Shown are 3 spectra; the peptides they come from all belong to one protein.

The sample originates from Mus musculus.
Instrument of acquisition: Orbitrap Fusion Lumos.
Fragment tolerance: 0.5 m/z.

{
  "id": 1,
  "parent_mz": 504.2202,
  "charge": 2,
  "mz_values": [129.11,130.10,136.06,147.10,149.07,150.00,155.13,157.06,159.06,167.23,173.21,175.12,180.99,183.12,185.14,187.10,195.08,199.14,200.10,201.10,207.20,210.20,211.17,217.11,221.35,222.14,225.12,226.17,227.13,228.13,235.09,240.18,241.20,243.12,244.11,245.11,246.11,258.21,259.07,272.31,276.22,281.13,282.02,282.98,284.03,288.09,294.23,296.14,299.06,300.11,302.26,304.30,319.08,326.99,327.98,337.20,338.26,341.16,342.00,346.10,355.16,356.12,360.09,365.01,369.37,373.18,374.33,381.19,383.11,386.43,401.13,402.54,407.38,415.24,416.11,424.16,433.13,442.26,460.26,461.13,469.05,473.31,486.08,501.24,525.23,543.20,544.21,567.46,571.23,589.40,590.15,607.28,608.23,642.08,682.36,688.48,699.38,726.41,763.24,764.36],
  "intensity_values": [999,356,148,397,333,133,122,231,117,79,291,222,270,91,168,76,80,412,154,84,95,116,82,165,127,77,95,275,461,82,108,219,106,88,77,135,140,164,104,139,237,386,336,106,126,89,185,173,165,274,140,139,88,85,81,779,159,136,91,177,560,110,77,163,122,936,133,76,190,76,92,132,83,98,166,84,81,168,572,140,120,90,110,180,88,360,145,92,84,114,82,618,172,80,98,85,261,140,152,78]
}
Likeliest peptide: EDGVM(ox)SPEK, probability 0.99
Fragment assignments:
m/z 129.11: y1-H2O
m/z 147.10: y1
m/z 217.11: a2
m/z 227.13: b2-H2O
m/z 245.11: b2
m/z 276.22: y2
m/z 284.03: b3-H2O
m/z 373.18: y3
m/z 374.33: y3 iso1
m/z 383.11: b4-H2O
m/z 401.13: b4
m/z 442.26: y4-H2O
m/z 460.26: y4
m/z 461.13: y4 iso1
m/z 607.28: y5
m/z 608.23: y5 iso1

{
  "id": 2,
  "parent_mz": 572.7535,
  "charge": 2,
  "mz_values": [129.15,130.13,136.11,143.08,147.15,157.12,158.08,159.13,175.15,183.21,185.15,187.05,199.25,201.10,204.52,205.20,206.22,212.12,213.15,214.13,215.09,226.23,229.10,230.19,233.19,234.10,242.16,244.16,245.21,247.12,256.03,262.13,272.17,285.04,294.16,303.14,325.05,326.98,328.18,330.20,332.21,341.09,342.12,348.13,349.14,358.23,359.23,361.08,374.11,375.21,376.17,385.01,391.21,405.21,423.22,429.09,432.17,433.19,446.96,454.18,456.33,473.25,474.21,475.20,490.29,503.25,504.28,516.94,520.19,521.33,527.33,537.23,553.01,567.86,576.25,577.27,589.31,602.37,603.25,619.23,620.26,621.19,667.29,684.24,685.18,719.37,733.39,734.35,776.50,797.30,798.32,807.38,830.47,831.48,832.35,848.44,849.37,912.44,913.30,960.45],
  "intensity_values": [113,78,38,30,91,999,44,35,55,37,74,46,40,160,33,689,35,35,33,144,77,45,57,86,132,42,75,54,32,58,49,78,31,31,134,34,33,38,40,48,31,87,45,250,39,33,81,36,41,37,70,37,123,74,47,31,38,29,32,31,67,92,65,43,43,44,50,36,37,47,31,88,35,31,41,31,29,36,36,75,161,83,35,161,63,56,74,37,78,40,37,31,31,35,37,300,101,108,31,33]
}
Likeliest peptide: TMDIFNEM(ox)K, probability 0.99
Fragment assignments:
m/z 129.15: y1-H2O
m/z 147.15: y1
m/z 205.20: a2
m/z 233.19: b2
m/z 294.16: y2
m/z 330.20: b3-H2O
m/z 348.13: b3
m/z 405.21: y3-H2O
m/z 423.22: y3
m/z 520.19: y4-NH3
m/z 537.23: y4
m/z 667.29: y5-NH3
m/z 684.24: y5
m/z 685.18: y5 iso1
m/z 797.30: y6
m/z 912.44: y7
m/z 913.30: y7 iso1

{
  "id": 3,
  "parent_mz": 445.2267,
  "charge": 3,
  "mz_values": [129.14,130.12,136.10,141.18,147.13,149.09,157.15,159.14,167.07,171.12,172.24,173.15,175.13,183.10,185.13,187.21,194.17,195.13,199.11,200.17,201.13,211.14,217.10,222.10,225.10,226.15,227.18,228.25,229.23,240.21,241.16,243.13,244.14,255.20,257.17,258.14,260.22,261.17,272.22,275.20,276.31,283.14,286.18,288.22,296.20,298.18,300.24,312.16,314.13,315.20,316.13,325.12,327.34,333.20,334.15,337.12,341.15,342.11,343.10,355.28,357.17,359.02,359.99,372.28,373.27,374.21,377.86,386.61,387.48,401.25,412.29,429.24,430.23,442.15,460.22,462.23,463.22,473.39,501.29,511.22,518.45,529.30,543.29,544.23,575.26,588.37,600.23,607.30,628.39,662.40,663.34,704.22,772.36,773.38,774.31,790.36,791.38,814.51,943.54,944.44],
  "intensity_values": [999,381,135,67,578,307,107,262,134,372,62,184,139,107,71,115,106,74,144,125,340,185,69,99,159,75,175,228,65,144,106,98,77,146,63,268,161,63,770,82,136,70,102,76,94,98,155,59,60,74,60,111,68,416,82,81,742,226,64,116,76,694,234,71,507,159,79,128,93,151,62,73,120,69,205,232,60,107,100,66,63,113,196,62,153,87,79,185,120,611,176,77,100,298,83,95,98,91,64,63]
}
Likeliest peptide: VVKEDGVM(ox)SPEK, probability 0.99
Fragment assignments:
m/z 129.14: y1-H2O
m/z 147.13: y1
m/z 171.12: a2
m/z 199.11: b2
m/z 258.14: y2-H2O
m/z 276.31: y2
m/z 286.18: b5^2
m/z 327.34: b3
m/z 355.28: y3-H2O or b7-H2O^2
m/z 373.27: y3
m/z 374.21: y3 iso1
m/z 442.15: y4-H2O
m/z 460.22: y4
m/z 607.30: y5
m/z 628.39: b6
m/z 943.54: b9-H2O

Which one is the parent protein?
Reticulon-4 (Rtn4, Q99P72).

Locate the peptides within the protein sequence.
VVKEDGVMSPEK (336-347), EDGVMSPEK (339-347), TMDIFNEMK (348-356).

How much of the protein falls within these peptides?
Of the 1162 residues in the protein, the peptides cover 21, or 2%.